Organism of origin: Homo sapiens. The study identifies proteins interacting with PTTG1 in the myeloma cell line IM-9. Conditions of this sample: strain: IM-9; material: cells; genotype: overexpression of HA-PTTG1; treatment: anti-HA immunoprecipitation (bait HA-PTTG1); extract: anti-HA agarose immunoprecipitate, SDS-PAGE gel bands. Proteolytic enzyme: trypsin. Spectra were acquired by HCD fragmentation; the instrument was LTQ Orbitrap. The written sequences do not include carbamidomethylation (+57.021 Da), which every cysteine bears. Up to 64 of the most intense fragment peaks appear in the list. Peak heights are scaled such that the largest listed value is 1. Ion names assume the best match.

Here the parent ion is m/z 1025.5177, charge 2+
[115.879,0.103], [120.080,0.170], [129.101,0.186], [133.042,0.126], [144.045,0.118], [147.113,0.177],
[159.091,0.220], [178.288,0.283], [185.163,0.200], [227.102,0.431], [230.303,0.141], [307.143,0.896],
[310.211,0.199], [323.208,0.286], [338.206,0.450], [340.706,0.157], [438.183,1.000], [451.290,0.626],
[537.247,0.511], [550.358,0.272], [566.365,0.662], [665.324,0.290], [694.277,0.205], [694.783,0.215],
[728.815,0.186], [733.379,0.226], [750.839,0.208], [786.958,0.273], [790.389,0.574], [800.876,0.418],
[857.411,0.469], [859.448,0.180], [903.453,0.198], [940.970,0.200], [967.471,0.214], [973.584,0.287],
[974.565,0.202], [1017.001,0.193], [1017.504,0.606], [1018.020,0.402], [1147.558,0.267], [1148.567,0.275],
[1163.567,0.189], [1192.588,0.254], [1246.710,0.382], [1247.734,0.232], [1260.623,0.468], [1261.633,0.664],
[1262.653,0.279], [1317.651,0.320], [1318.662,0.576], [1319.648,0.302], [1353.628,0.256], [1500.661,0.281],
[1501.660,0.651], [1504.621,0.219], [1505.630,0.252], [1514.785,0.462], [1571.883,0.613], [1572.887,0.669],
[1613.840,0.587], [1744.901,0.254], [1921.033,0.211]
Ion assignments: 147.11 (y1 +K), 307.14 (y2 +C), 438.18 (y3 +M), 537.25 (y4 +V), 733.38 (y6 +PV), 790.39 (y7 +G), 1500.66 (y13), 750.84 (y13^2+), 338.21 (b3 +[-17.0265]-QLI), 451.29 (b4 +L), 550.36 (b5 +V), 1147.56 (b10), 1260.62 (b11 +L), 1317.65 (b12 +G), 129.10 (y1-18), 310.21 (a3), 1017.00 (parent-17^2+), 133.04 (C(cam) immonium), 1148.57 (b10 iso1), 1261.63 (b11 iso1)
ID: [-17.0265]-QLILVGDHCQLGPVVMCK
Confidence: 99%
Molecular formula: C89H148N24O25S3 | Calculated monoisotopic mass: 2049.0210 Da | Mass error: -0.1 ppm | Matched intensity: 37% | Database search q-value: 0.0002 | From protein: Regulator of nonsense transcripts 1 (UPF1, Q92900) | Location: 667-684 | Taxon: Homo sapiens | Measured neutral mass: 2049.021 Da | Residues whose order the peaks leave open: Q1-I3, G6-Q10, P13-V14